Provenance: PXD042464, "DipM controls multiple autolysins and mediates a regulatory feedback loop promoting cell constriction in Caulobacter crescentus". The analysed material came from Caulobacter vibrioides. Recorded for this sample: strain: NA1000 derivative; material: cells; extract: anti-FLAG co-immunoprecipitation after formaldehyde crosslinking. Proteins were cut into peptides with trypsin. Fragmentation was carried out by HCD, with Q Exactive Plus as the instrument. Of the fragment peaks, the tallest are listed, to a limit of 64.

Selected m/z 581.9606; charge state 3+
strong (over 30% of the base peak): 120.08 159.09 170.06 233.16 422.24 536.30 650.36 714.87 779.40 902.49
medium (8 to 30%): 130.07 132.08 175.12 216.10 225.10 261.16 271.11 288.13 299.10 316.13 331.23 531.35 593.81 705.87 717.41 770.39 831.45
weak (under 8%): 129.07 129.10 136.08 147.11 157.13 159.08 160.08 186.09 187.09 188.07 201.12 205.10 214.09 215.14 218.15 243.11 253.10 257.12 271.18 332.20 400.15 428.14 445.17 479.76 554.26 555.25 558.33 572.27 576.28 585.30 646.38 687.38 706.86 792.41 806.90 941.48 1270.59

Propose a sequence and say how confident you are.
WEELDLDRENGVIR
Posterior probability: 0.99

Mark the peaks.
159.09 imm W, 175.12 y1, 271.18 y2-NH3, 288.13 a2, 316.13 b2, 422.24 y7++, 445.17 b3, 479.76 y8++, 536.30 y9++, 558.33 y5, 576.28 prec-NH3+++, 585.30 y10-NH3++, 593.81 y10++, 650.36 y11++, 687.38 y6, 705.87 y12-H2O++, 714.87 y12++, 770.39 y13-H2O++, 779.40 y13++, 941.48 y8-NH3

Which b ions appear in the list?
b2 and b3.